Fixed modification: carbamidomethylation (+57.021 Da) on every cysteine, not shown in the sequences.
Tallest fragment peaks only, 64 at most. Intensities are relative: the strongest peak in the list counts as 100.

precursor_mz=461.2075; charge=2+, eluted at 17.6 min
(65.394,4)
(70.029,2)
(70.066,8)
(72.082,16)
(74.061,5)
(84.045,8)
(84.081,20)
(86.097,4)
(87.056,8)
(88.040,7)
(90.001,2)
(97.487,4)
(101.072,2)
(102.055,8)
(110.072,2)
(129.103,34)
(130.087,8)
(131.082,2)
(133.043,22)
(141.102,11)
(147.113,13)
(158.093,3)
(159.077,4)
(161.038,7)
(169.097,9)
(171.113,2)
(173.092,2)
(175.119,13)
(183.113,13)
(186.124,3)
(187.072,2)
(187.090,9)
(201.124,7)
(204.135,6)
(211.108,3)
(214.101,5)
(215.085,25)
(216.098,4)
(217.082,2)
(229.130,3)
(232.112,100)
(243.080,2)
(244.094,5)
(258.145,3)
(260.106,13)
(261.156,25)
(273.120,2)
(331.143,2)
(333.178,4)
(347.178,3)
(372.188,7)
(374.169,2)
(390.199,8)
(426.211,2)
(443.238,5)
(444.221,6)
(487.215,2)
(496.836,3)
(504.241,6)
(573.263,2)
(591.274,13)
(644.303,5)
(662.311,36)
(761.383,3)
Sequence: CVASNEGGK
Estimated confidence: 0.99
PTMs: only the fixed ones; Elemental formula: C35H60N12O15S; Calculated mass: 920.4022 Da; Precursor error: -1.9 ppm; Explained intensity: 70%; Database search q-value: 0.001; Observed mass: 920.400 Da; Stretches of unproven order: none
Peak labels:
  232.112 a2
  662.311 y7
  129.103 y1-18
  261.156 y3
  133.043 a1
  84.081 Imm-K-17
  72.082 Imm-V
  147.113 y1
  591.274 y6
  260.106 b2
  187.090 y4-17(2+)
  87.056 Imm-N
  84.045 Imm-E-18
  130.087 y1-17
  102.055 Imm-E
  390.199 y4
  372.188 y4-18
  204.135 y2
  504.241 y5
  244.094 internal-NE
  644.303 y7-18
  159.077 internal-AS
  216.098 internal-NE-28
  761.383 y8
  258.145 internal-VAS
  186.124 y2-18
  331.143 b3
  171.113 internal-VA
  487.215 y5-17
  573.263 y6-18
  131.082 internal-AS-28
  187.072 internal-EG
  273.120 internal-ASN

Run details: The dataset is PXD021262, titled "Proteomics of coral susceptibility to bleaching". Sample details: organism: Montipora capitata; material: coral tissue and skeletal matrix. Protein cleavage by trypsin. The fragmentation method was HCD, and the measurements were made on Q Exactive.